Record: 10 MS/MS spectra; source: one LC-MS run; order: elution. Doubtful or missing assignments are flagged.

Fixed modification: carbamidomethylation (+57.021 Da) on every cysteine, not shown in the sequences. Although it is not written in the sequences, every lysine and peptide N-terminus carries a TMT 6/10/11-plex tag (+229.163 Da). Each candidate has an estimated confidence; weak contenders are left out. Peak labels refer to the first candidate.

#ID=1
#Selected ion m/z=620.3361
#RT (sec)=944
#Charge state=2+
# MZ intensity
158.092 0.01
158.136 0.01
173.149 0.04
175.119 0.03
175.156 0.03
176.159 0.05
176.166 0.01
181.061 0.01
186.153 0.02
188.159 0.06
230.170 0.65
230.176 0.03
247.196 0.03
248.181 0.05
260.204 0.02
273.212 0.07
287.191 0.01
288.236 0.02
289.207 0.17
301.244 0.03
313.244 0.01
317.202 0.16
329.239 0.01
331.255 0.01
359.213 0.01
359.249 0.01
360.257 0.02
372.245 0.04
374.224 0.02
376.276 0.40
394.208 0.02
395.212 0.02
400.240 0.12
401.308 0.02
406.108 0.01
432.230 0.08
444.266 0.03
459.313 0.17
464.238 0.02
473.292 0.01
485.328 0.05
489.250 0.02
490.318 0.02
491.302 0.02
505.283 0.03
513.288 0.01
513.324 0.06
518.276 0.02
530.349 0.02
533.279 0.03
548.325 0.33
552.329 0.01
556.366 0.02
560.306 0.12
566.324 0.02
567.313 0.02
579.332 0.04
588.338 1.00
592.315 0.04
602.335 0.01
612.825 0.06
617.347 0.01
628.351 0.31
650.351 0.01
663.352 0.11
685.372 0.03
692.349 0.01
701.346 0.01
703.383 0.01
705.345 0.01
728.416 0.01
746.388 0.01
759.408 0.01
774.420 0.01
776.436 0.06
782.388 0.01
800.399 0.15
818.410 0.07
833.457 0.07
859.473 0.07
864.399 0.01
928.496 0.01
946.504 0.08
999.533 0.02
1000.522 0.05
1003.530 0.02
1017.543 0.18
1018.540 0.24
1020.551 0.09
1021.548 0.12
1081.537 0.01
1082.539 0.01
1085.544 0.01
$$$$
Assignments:
376.28,y1
491.30,y2
548.33,y3
663.35,y4
776.44,y5
317.20,b1
464.24,b2
692.35,b4
864.40,b6
359.25,y1-17
473.29,y2-18
759.41,y5-17
859.47,y6-64
400.24,b2-64
513.32,b3-64
628.35,b4-64
685.37,b5-64
800.40,b6-64
289.21,a1
588.34,precursor-64^2
230.17,cleaved tag
Candidate: SM(ox)IDGDK
Posterior probability: 90%
Calculated monoisotopic mass: 1238.6582 Da
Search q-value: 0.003

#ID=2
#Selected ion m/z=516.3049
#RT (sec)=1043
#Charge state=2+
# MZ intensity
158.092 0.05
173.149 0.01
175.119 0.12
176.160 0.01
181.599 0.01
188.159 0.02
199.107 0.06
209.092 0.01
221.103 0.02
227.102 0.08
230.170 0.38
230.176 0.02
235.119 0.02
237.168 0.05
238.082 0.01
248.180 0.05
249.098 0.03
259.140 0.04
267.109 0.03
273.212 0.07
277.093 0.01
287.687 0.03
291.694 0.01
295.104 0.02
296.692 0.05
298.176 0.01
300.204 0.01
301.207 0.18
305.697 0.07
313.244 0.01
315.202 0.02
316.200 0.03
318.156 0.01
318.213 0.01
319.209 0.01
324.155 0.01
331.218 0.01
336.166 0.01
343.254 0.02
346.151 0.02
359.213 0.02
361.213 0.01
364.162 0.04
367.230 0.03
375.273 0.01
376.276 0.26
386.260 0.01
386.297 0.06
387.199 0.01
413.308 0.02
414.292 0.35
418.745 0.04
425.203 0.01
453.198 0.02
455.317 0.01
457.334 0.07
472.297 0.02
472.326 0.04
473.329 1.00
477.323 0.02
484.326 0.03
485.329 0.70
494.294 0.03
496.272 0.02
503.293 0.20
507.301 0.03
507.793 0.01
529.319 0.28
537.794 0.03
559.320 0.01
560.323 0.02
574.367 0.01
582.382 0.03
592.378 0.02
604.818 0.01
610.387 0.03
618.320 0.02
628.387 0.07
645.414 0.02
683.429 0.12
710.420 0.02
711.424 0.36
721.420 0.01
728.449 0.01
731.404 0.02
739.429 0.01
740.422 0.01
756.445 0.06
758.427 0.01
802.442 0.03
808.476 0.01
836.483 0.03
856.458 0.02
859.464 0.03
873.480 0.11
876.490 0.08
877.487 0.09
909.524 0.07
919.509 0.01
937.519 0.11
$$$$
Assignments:
175.12,y1
503.29,y4
618.32,y5
731.40,y6
301.21,b1
414.29,b2
529.32,b3
628.39,b4
756.45,b5
158.09,y1-17
259.14,y2-17
387.20,y3-17
273.21,a1
386.30,a2
728.45,a5
507.30,precursor-18^2
507.79,precursor-17^2
230.17,cleaved tag
Candidate: ALDVQTR
Posterior probability: 90%
Calculated monoisotopic mass: 1030.5974 Da
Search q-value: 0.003

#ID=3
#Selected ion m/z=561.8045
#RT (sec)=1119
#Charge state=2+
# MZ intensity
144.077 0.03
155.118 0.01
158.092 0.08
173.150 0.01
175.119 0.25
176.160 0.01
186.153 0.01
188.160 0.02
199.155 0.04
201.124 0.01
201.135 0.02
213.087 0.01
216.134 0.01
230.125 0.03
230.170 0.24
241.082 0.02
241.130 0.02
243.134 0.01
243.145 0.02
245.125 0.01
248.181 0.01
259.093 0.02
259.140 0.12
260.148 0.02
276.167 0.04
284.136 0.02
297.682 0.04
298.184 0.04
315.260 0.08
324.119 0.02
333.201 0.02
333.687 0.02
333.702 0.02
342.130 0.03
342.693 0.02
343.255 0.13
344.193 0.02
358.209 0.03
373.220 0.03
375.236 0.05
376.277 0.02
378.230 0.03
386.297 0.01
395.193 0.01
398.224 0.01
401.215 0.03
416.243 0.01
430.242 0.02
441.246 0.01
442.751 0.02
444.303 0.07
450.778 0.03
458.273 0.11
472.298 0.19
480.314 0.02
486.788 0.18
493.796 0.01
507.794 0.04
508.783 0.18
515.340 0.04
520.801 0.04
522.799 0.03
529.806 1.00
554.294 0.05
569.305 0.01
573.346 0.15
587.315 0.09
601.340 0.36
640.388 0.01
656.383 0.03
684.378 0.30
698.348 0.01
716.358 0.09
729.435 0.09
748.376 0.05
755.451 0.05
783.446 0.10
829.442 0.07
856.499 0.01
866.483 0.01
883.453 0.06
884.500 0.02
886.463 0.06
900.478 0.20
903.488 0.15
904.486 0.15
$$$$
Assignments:
175.12,y1
276.17,y2
375.24,y3
343.26,b1
472.30,b2
601.34,b3
748.38,b4
158.09,y1-17
259.14,y2-17
358.21,y3-17
458.27,y4-64
587.32,y5-64
716.36,y6-64
684.38,b4-64
783.45,b5-64
829.44,b5-18
884.50,b6-64
315.26,a1
444.30,a2
573.35,a3
529.81,precursor-64^2
230.17,cleaved tag
Candidate: LEEM(ox)VTR
Posterior probability: 80%

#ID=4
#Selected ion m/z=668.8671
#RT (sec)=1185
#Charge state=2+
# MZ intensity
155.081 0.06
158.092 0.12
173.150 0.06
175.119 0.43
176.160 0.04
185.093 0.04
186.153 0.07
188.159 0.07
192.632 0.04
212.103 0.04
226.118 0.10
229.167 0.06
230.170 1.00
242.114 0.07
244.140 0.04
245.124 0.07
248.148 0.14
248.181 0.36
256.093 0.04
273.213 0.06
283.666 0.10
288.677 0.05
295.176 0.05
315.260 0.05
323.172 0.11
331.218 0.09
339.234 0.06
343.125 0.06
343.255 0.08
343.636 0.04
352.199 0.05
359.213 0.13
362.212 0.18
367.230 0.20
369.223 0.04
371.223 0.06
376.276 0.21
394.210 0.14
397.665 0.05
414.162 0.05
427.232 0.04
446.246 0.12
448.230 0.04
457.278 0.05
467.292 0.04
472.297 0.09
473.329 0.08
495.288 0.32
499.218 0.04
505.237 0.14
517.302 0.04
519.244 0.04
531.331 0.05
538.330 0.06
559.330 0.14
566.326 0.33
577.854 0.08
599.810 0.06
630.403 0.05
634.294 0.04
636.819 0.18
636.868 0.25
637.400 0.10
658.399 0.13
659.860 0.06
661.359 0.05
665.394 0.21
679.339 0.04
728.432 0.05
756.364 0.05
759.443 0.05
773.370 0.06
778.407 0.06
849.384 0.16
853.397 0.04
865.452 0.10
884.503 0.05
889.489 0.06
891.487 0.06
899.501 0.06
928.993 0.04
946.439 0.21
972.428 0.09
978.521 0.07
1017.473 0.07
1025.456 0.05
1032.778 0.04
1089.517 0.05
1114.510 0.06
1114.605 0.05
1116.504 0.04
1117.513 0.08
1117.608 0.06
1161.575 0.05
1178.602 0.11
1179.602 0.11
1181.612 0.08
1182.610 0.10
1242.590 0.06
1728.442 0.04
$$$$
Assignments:
175.12,y1
679.34,y7
778.41,y8
891.49,y9
978.52,y10
359.21,b1
446.25,b2
559.33,b3
658.40,b4
759.44,b5
158.09,y1-17
244.14,y2-18
245.12,y2-17
899.50,b7-18
331.22,a1
531.33,a3
630.40,a4
659.86,precursor-18^2
230.17,cleaved tag
Candidate: ESLVTASASSR
Posterior probability: 90%
Calculated monoisotopic mass: 1335.7197 Da
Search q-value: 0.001

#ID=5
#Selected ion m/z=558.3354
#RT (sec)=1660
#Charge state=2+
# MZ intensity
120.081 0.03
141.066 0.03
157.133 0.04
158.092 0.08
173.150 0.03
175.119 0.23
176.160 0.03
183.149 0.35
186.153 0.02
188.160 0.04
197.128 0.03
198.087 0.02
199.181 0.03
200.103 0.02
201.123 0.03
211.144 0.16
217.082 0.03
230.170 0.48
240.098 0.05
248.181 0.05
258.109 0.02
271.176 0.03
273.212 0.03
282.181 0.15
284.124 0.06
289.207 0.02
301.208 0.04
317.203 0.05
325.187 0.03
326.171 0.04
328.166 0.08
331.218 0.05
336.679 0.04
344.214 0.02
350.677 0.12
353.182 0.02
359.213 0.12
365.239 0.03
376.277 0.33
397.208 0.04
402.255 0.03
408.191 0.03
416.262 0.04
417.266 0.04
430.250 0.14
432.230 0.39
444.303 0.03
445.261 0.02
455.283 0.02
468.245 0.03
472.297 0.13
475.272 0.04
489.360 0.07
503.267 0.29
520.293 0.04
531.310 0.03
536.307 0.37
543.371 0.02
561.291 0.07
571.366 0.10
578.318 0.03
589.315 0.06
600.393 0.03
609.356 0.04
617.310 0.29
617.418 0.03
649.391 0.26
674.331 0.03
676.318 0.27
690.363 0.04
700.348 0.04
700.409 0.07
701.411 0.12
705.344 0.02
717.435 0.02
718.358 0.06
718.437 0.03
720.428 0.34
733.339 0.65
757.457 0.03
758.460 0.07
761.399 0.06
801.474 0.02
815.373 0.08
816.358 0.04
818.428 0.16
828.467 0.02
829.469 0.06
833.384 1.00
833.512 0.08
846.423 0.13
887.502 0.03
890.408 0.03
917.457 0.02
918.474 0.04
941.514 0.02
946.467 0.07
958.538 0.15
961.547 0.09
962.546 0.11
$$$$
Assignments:
175.12,y1
416.26,y3
757.46,y6
359.21,b1
472.30,b2
571.37,b3
700.41,b4
828.47,b5
158.09,y1-17
271.18,y2-17
331.22,a1
444.30,a2
543.37,a3
230.17,cleaved tag
Candidate: ELVEQLR
Posterior probability: 60%

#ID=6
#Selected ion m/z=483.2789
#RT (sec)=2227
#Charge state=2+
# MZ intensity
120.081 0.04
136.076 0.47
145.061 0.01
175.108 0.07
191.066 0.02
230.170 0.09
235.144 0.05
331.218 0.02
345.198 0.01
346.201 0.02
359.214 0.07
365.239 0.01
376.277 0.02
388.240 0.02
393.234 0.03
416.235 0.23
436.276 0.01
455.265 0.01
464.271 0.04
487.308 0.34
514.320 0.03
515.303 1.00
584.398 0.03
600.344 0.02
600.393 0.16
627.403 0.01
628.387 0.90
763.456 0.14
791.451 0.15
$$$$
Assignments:
175.11,y2
359.21,b1
416.24,b2
515.30,b3
628.39,b4
791.45,b5
331.22,a1
388.24,a2
487.31,a3
600.39,a4
763.46,a5
136.08,immonium Y
230.17,cleaved tag
Candidate: EGVLYVG
Posterior probability: 55%

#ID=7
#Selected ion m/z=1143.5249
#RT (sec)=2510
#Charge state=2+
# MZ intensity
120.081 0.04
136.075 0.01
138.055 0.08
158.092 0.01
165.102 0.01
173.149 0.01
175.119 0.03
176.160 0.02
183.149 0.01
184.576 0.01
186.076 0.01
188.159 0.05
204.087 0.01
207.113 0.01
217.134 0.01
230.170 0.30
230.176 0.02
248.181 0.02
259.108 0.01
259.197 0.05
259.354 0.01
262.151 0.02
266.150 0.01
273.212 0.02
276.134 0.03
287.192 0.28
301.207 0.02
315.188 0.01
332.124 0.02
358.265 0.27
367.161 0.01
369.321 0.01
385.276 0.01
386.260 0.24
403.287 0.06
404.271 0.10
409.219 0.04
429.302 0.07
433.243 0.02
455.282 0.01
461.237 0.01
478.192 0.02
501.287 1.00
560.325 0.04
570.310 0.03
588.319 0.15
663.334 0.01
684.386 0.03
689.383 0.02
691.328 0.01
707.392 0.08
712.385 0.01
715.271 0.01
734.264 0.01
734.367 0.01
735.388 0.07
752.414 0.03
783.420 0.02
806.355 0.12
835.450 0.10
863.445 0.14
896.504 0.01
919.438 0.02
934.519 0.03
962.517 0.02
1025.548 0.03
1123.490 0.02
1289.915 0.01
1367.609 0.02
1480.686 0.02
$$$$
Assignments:
175.12,y1
409.22,y3
1123.49,y10
1367.61,y12
1480.69,y13
301.21,b1
461.24,b2
691.33,b4
806.36,b5
919.44,b6
158.09,y1-17
273.21,a1
433.24,a2
663.33,a4
120.08,immonium F
230.17,cleaved tag
Candidate: ACTEDLPFPPASSCDSFR
Posterior probability: 90%
Calculated monoisotopic mass: 2285.0296 Da
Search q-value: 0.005

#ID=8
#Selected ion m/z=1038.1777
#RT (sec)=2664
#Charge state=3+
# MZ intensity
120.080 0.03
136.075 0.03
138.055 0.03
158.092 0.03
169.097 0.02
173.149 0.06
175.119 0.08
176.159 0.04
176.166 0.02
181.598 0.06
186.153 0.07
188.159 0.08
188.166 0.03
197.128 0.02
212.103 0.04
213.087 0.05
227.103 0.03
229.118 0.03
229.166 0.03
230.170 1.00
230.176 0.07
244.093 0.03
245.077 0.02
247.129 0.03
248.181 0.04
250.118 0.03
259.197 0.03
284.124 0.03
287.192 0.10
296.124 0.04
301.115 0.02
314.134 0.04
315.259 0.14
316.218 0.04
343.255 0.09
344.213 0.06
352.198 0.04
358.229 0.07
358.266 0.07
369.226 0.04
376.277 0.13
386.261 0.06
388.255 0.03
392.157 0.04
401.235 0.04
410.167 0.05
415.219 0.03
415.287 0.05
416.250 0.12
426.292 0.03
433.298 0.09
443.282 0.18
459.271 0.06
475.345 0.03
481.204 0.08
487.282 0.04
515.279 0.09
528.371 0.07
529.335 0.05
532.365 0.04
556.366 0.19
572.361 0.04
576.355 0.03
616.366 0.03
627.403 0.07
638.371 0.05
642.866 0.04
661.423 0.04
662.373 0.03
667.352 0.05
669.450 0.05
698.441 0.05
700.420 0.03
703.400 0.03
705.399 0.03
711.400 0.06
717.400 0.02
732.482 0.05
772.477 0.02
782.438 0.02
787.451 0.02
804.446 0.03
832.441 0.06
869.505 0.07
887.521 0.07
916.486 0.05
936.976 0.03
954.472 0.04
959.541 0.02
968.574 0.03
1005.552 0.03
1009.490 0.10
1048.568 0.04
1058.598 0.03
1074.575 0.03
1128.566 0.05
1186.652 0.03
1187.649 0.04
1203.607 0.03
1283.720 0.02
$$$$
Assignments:
175.12,y1
369.23,y3
667.35,y6
1009.49,y9
344.21,b1
443.28,b2
556.37,b3
627.40,b4
698.44,b5
869.51,b7
968.57,b8
158.09,y1-17
352.20,y3-17
316.22,a1
415.29,a2
528.37,a3
136.08,immonium Y
230.17,cleaved tag
Candidate: NVLAAGNVSGEELDENYVPMNPNSPPR
Posterior probability: 90%
Calculated monoisotopic mass: 3111.5134 Da
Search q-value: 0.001

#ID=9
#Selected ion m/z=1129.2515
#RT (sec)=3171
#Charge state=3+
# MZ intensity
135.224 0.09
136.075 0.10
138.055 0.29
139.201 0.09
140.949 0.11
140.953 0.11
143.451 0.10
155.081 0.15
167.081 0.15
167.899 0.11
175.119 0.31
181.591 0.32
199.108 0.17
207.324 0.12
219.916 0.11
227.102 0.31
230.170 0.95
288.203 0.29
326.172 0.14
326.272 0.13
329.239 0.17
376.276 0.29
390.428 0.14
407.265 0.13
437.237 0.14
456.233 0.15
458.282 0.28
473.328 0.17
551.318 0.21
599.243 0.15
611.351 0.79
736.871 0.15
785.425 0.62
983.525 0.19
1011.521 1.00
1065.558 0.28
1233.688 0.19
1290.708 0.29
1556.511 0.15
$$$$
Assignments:
175.12,y1
288.20,y2
611.35,y5
1233.69,y11
1290.71,y12
329.24,b1
458.28,b2
785.43,b5
1011.52,b7
983.53,a7
155.08,internal PG
199.11,internal PT
227.10,internal EP
437.24,internal LEPP
230.17,cleaved tag
Candidate: VEPTEPEPGM(ox)SGAEIVAGVGPVPSLEPPELR
Posterior probability: 90%
Calculated monoisotopic mass: 3384.7326 Da
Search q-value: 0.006

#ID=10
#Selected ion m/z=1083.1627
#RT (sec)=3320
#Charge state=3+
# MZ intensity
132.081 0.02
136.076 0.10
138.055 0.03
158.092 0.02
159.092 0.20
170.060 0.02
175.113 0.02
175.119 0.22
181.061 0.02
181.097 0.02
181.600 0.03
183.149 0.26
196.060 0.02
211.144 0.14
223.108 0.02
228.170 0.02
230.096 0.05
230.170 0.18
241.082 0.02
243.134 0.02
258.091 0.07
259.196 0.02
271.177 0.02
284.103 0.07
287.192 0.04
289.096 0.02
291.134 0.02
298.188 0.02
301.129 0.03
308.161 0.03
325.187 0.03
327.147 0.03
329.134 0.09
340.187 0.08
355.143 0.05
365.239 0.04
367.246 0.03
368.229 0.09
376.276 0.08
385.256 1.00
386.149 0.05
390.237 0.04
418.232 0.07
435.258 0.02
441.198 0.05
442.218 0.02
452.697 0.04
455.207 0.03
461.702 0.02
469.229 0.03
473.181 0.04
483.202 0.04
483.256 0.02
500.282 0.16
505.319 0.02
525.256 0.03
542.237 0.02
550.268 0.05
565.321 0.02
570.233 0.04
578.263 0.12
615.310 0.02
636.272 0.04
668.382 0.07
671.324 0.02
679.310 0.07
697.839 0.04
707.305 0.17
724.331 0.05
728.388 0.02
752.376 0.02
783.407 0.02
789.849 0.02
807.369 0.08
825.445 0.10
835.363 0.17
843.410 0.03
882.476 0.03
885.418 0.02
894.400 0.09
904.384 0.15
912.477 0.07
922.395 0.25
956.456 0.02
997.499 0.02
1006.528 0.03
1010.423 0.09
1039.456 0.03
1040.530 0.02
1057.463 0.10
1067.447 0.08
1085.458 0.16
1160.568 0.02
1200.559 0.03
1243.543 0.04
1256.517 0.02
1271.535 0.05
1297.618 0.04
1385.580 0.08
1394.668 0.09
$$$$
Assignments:
175.12,y1
385.26,y3
500.28,y4
615.31,y5
308.16,y5^2
728.39,y6
825.45,y7
912.48,y8
1040.53,y9
1200.56,y10
1297.62,y11
1394.67,y12
697.84,y12^2
287.19,b1
418.23,b2
578.26,b3
707.31,b4
835.36,b5
922.40,b6
1085.46,b7
1271.54,b8
1385.58,b9
158.09,y1-17
271.18,y2-17
367.25,y3-18
368.23,y3-17
483.26,y4-17
904.38,b6-18
1067.45,b7-18
259.20,a1
390.24,a2
550.27,a3
679.31,a4
807.37,a5
894.40,a6
1057.46,a7
1243.54,a8
183.15,internal PL-28
211.14,internal PL
230.10,internal PC-28
243.13,internal LE
258.09,internal PC
289.10,internal CQ
301.13,internal WN
325.19,internal NPL
340.19,internal PLE
355.14,internal PPC
386.15,internal PCQ
441.20,internal PLDD
469.23,internal PLEE
473.18,internal PCQS
483.20,internal PPCQ
570.23,internal PPCQS
136.08,immonium Y
159.09,immonium W
230.17,cleaved tag
Candidate: GMCEQSYWNPLEEPPCQSPLDDPLR
Posterior probability: 99%
Calculated monoisotopic mass: 3246.4623 Da
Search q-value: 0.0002

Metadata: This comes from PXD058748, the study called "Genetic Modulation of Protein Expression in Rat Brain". Taxonomy: Rattus norvegicus. Proteins were cut into peptides with trypsin. Acquired on Orbitrap Fusion with HCD.